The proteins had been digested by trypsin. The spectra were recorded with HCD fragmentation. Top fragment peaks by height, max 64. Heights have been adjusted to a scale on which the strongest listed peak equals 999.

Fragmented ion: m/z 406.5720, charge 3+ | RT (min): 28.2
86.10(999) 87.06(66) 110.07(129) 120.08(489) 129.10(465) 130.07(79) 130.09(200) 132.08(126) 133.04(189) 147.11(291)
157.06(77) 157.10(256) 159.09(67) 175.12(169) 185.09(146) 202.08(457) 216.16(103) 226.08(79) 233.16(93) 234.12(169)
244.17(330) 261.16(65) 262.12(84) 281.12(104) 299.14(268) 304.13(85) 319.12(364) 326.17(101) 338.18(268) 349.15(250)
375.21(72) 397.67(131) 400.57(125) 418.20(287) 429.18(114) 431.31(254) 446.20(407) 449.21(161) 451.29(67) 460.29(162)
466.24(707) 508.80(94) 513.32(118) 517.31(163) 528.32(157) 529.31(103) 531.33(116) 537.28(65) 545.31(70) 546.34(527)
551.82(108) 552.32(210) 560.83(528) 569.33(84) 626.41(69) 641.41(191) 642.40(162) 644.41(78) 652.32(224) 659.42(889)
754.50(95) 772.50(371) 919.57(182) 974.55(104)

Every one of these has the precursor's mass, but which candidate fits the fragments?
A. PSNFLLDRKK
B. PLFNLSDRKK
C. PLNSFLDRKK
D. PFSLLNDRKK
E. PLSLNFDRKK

A - PSNFLLDRKK.

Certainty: very high, 99%
Annotation:
147.11 y1
431.31 y3
216.16 y3 2+
546.34 y4
659.42 y5
772.50 y6
919.57 y7
460.29 y7 2+
517.31 y8 2+
560.83 y9 2+
185.09 b2
299.14 b3
446.20 b4
129.10 y1-H2O
130.09 y1-NH3
528.32 y4-H2O
529.31 y4-NH3
641.41 y5-H2O
642.40 y5-NH3
754.50 y6-H2O
451.29 y7-H2O 2+
508.80 y8-NH3 2+
551.82 y9-H2O 2+
552.32 y9-NH3 2+
281.12 b3-H2O
429.18 b4-NH3
157.10 a2
400.57 precursor-H2O 3+
202.08 SN internal
233.16 FL-CO internal
234.12 NF-CO internal
261.16 FL internal
262.12 NF internal
349.15 SNF internal
375.21 NFL internal
513.32 LDRK internal
86.10 L/I immonium
87.06 N immonium
120.08 F immonium